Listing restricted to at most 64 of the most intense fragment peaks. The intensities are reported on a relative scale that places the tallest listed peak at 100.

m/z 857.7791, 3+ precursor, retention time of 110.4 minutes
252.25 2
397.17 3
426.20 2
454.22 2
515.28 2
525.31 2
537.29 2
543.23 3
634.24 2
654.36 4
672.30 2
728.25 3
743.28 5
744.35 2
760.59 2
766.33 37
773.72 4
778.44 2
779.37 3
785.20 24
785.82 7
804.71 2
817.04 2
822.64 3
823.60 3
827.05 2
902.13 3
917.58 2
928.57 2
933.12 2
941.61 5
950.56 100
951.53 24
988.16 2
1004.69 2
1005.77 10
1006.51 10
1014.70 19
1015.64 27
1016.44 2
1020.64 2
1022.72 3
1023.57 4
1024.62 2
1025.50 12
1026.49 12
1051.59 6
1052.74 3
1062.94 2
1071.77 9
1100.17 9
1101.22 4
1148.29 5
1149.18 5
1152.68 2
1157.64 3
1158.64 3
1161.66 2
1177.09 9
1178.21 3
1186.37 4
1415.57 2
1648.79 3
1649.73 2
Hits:
#1 AFGPGLEPTGC[Carbamidomethyl]IVDK[Label:2H(4)]PAEFTIDAR[Label:13C(6)] (confidence 98%)
Modifications: carbamidomethylation on C11, a SILAC label on K15 and a heavy SILAC label on R24
Calculated mass: 2570.3084 Da
Precursor mass error: +2.7 ppm
Protein match: Filamin-C (FLNC, Q14315)
Protein positions: 672-695
Organism: Homo sapiens
Measured neutral mass: 2570.315 Da
Fragment annotation: y2 = 252.25, b6-H2O = 525.31, b6 = 543.23, y17³⁺ = 634.24, b7-H2O = 654.36, b7 = 672.30, y21³⁺ = 766.33, y22³⁺ = 785.20, b16²⁺ = 822.64, y16²⁺ = 902.13, y8 = 928.57, y17-H2O²⁺ = 941.61, y17²⁺ = 950.56, y18-NH3²⁺ or y18-H2O²⁺ = 1006.51, y18²⁺ = 1014.70, y9 = 1025.50, y19²⁺ = 1071.77, y20²⁺ = 1100.17, y10 = 1157.64, y22²⁺ = 1177.09

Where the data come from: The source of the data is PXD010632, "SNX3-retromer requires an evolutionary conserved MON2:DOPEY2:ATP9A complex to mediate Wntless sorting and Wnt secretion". The biological source of the sample is Homo sapiens. The study identifies interaction partners of the retromer-associated sorting nexin SNX3 in human cells to understand how SNX3-retromer sorts the Wnt chaperone Wntless. GFP, GFP-SNX3 and GFP-SNX12 expressing RPE-1 cells were SILAC-labelled, immunoisolated with GFP traps, pooled and analysed together in one multiplexed LC-MS/MS dataset. Sample conditions: strain: RPE-1; material: cell lysate; extract: GFP nanotrap immunoprecipitation; silac channels: GFP (light), GFP-SNX3 (medium), GFP-SNX12 (heavy). The protein sample was treated with trypsin for digestion. The mass spectrometer used was LTQ Orbitrap Velos, with CID as the fragmentation method. MS2 resolution: low (0.5 m/z tolerance).